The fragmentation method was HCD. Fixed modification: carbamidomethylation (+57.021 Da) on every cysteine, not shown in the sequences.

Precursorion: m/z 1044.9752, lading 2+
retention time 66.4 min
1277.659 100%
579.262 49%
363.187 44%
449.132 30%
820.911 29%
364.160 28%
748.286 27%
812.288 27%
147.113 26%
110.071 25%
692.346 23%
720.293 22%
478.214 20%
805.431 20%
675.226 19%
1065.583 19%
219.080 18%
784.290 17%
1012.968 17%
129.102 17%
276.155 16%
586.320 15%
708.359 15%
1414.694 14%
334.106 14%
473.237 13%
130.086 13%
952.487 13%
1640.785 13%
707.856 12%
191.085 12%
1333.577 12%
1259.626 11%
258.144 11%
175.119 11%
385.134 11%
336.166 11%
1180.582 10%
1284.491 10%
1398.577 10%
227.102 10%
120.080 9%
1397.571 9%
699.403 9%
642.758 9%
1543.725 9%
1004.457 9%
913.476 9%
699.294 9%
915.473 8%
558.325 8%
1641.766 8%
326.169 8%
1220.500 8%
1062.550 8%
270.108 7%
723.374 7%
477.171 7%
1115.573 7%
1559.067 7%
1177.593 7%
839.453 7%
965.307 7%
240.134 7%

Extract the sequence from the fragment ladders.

Precursor neutral mass is 2087.936 Da (m/z 1044.9752, charge state 2+).

Here is the y series, read from the C-terminus and starting from water plus a proton (19.018):
y1 147.113: +128.095 = K
y2 276.155: +129.042 = E
y3 363.187: +87.032 = S
y4 478.214: +115.027 = D
y5 579.262: +101.048 = T
y6 692.346: +113.084 = L/I
y7 805.431: +113.085 = L/I
y8 952.487: +147.056 = F
y9 1065.583: +113.096 = L/I
y11 1277.659: +212.076 = maybe D + P; order not shown
From the final y ion to the whole peptide (MH+): 811.28 = unidentified residues

b ladder from the N-terminus, baseline proton = 1.007:
b2 219.080: +218.073 = maybe A + M(+15.99), or M + S; order not shown
b3 334.106: +115.026 = D
b4 449.132: +115.026 = D
b6 675.226: +226.094 = maybe E + P; order not shown
b7 812.288: +137.062 = H

Combined: (218.073 Da)DD(226.094 Da)H(212.076 Da)LFLLTDSEK. These steps give only the mass of each gap. L is written for L/I.

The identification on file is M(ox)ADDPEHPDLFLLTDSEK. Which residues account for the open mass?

M(ox)A weighs 218.073, for the gap of 218.073.
PE weighs 226.095, for the gap of 226.094.
PD weighs 212.080, for the gap of 212.076.
The peptide's calculated mass is 2087.936 Da.

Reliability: confident
Explained peaks:
| m/z | ion |
|---|---|
| 110.071 | imm(H) |
| 120.080 | imm(F) |
| 129.102 | y1-H2O |
| 130.086 | y1-NH3 |
| 147.113 | y1 |
| 191.085 | a2 |
| 219.080 | b2 |
| 227.102 | int. PE |
| 258.144 | y2-H2O |
| 270.108 | b3-CH4SO |
| 276.155 | y2 |
| 326.169 | int. PDL |
| 334.106 | b3 |
| 363.187 | y3 |
| 364.160 | int. PEH |
| 385.134 | b4-CH4SO |
| 449.132 | b4 |
| 473.237 | int. PDLF |
| 478.214 | y4 |
| 579.262 | y5 |
| 586.320 | int. PDLFL |
| 642.758 | b11²⁺ |
| 675.226 | b6 |
| 692.346 | y6 |
| 699.294 | b12²⁺ |
| 699.403 | int. PDLFLL |
| 707.856 | y12²⁺ |
| 708.359 | y12²⁺ 13C |
| 748.286 | b7-CH4SO |
| 784.290 | a7 |
| 805.431 | y7 |
| 812.288 | b7 |
| 820.911 | y14²⁺ |
| 952.487 | y8 |
| 1012.968 | precursor-CH4SO²⁺ |
| 1065.583 | y9 |
| 1277.659 | y11 |